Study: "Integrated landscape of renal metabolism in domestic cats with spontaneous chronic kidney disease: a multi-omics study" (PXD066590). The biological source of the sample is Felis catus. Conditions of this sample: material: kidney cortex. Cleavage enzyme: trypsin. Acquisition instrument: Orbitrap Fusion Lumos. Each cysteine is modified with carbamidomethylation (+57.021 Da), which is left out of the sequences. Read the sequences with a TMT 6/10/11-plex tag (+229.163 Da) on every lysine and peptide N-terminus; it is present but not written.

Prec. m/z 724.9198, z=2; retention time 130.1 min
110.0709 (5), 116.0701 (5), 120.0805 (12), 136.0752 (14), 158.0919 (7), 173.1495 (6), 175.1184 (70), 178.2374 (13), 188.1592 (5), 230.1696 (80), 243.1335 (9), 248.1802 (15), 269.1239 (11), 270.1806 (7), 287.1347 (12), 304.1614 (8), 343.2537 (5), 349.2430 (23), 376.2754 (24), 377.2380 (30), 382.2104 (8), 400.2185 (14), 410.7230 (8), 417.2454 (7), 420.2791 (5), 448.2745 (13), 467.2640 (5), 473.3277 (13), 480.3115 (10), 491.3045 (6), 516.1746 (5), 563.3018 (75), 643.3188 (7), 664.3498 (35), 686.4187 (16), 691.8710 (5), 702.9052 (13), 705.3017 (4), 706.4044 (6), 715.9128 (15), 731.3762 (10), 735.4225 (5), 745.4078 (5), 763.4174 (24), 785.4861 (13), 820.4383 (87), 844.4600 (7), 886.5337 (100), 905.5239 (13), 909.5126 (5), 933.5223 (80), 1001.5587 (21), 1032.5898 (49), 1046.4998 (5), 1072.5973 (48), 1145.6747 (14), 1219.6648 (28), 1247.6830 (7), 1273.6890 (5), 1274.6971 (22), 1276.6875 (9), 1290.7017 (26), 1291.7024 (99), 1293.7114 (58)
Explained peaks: y1 +R = 175.1184 | y2 +E = 304.1614 | y3 +I = 417.2454 | y6 +GLV = 686.4187 | y7 +V = 785.4861 | y8 +T = 886.5337 | y9 +D = 1001.5587 | y10 +A = 1072.5973 | b1 +F = 377.2380 | b2 +A = 448.2745 | b3 +D = 563.3018 | b4 +T = 664.3498 | b5 +V = 763.4174 | b6 +G = 820.4383 | b7 +L = 933.5223 | b8 +V = 1032.5898 | b9 +I = 1145.6747 | y1-NH3 = 158.0919 | y2-NH3 = 287.1347 | y3-NH3 = 400.2185 | b5-H2O = 745.4078 | a1 = 349.2430 | a2 = 420.2791 | a5 = 735.4225 | a7 = 905.5239 | p-H2O^2 = 715.9128 | internal-IE = 243.1335 | internal-VGL = 270.1806 | Imm-F = 120.0805 | whole tag = 230.1696
What it could be:
#1 FADTVGLVIER 99%
Modifications: only the fixed ones | Error: +0.9 ppm | Share of listed intensity explained: 65% | Bond coverage: 10 of 10 | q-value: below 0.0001 | Stretches of unproven order: none